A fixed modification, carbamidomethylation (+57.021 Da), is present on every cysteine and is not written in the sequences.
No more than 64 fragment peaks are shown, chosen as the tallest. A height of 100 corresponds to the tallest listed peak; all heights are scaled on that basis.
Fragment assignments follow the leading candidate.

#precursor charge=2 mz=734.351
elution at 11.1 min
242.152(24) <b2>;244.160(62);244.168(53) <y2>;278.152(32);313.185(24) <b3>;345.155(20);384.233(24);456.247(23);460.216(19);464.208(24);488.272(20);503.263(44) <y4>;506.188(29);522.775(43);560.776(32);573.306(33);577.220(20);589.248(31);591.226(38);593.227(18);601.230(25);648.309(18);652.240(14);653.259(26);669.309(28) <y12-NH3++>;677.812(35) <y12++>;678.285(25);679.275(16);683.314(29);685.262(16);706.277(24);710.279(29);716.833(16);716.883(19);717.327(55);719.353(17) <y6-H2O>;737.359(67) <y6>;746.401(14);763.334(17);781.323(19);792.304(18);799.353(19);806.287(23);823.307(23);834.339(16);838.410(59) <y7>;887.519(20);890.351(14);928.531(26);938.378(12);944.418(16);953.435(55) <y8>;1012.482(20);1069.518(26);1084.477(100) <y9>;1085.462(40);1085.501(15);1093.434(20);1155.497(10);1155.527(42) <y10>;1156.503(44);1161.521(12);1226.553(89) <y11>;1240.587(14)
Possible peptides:
1. LQAAMDTSFQMPK | confident, 99%
Modifications: none
Elemental formula: C63H102N16O20S2
Bond coverage: 9 of 12
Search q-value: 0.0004
Source protein: Cilia- and flagella-associated protein 91 (Cfap91, Q8BRC6)
Location: 116-128
Precursor neutral mass: 1466.687 Da
Stretches of unproven order: S8-F9, Q10-M11, P12-K13

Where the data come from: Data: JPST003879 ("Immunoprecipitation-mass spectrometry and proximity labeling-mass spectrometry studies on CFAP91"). The origin of the sample is Mus musculus. Sample conditions: method: nanoLC-MS/MS, timsTOF Pro. The protease used was trypsin.